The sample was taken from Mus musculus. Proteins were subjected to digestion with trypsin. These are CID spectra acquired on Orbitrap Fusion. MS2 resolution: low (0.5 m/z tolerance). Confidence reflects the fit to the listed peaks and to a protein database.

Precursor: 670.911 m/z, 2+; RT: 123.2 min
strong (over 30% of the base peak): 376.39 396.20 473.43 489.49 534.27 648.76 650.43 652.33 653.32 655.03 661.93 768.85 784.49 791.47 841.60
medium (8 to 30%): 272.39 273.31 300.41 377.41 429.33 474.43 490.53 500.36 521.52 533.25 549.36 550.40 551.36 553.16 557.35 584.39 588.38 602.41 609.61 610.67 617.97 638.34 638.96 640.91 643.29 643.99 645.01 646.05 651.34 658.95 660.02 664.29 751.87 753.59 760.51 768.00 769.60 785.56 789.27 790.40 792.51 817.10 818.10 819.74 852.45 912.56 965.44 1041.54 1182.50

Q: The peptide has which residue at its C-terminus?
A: Lysine (K).

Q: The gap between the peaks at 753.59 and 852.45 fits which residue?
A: Observed 98.86, residue mass 99.07, matched to valine (V).

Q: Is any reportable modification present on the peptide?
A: Yes, it carries a TMT 6/10/11-plex tag on K10.

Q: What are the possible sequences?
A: WIEAGPVVLK[TMT6plex], near certain, 99%

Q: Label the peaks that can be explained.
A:
y1	376.39
y2	489.49
y3	588.38
y5	784.49
y6	841.60
y7	912.56
y8	1041.54
y8^2	521.52
b2	300.41
b3	429.33
b4	500.36
b5	557.35
b7	753.59
b8	852.45
b9	965.44
a2	272.39
precursor-18^2	661.93
y1 isotope	377.41
y2 isotope	490.53
y5 isotope	785.56

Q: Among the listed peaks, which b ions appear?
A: b2, b3, b4, b5, b7, b8 and b9.